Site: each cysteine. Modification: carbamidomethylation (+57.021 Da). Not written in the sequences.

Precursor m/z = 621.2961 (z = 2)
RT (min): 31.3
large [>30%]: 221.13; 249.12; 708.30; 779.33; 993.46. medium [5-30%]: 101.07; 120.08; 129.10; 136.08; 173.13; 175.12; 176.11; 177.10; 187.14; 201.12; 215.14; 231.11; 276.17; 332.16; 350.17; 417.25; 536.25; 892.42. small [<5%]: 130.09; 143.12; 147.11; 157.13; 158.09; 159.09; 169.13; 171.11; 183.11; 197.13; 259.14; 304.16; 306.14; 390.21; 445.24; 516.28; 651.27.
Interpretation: TFTLAGDMETR
Estimated confidence: very strong
Mods: none | Elemental formula: C52H84N14O19S | Error: +1.5 ppm | Intensity explained: 80% | Backbone bonds with an ion: 8 of 10 | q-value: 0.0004 | Precursor neutral mass: 1240.578 Da | Termini: one end was not made by the enzyme
Assigned peaks: {"120.08": "immonium F", "158.09": "y1-NH3+", "175.12": "y1+", "187.14": "int TL-CO", "197.13": "int TL-H2O", "215.14": "int TL", "221.13": "a2+", "231.11": "b2-H2O+", "249.12": "b2+", "259.14": "y2-NH3+", "276.17": "y2+", "332.16": "b3-H2O+", "350.17": "b3+", "445.24": "b4-H2O+", "516.28": "b5-H2O+", "536.25": "y4+", "651.27": "y5+", "708.30": "y6+", "779.33": "y7+", "892.42": "y8+", "993.46": "y9+"}

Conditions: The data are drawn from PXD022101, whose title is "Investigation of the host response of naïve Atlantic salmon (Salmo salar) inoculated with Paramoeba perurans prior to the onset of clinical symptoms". The sample is from Salmo salar. Recorded for this sample: material: blood serum. The proteins were cleaved with trypsin. Acquired on Q Exactive with HCD.